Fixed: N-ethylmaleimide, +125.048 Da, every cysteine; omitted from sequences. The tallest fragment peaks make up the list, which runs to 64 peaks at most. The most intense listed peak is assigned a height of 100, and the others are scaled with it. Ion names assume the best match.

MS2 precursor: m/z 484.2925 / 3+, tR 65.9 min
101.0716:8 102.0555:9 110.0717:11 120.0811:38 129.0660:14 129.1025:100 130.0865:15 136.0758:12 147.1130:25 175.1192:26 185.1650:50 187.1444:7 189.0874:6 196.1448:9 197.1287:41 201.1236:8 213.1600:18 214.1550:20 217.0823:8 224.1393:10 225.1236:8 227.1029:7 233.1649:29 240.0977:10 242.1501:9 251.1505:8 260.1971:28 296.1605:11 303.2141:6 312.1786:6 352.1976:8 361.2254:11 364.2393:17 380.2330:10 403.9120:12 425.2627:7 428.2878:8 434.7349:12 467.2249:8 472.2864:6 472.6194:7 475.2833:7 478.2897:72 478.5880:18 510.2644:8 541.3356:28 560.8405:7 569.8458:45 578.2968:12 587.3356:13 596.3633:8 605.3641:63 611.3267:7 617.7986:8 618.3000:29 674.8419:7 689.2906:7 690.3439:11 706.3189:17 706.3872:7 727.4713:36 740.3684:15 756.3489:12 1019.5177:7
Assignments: 147.11 -> y1; 260.20 -> y2; 727.47 -> y6; 364.24 -> y6^2; 428.29 -> y7^2; 541.34 -> y9^2; 569.85 -> y10^2; 380.23 -> y10^3; 605.36 -> y11^2; 403.91 -> y11^3; 242.15 -> b2; 129.10 -> y1-H2O; 130.09 -> y1-NH3; 560.84 -> y10-H2O^2; 596.36 -> y11-H2O^2; 224.14 -> b2-H2O; 225.12 -> b2-NH3; 296.16 -> b3-NH3; 352.20 -> b4-H2O; 578.30 -> b6-H2O; 706.39 -> b7-H2O; 587.34 -> b11-H2O^2; 101.07 -> a1; 214.16 -> a2; 478.29 -> precursor-H2O^3; 129.07 -> internal AG; 227.10 -> internal PE; 102.06 -> immonium E
Putative peptide: QLAGPEKPIKELK, 99%
Calculated mass: 1449.8555 Da; Mass error: +0.1 ppm; Backbone bonds with an ion: 7 of 12; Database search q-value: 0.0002; Protein: phosphatidylinositol 3-kinase (Pi3K92E, H1ZY88); Position in protein: 543-555; Species: Drosophila melanogaster; Order taken from the database: Q1-L2, P5-E6, P8-E11

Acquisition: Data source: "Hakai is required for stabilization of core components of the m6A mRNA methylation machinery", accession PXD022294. organism=Drosophila melanogaster. Sample details: strain: S2R+; material: cells; genotype: control knockdown (lacZ dsRNA). The proteins were cleaved with trypsin. The fragmentation method was HCD, and the measurements were made on Q Exactive Plus.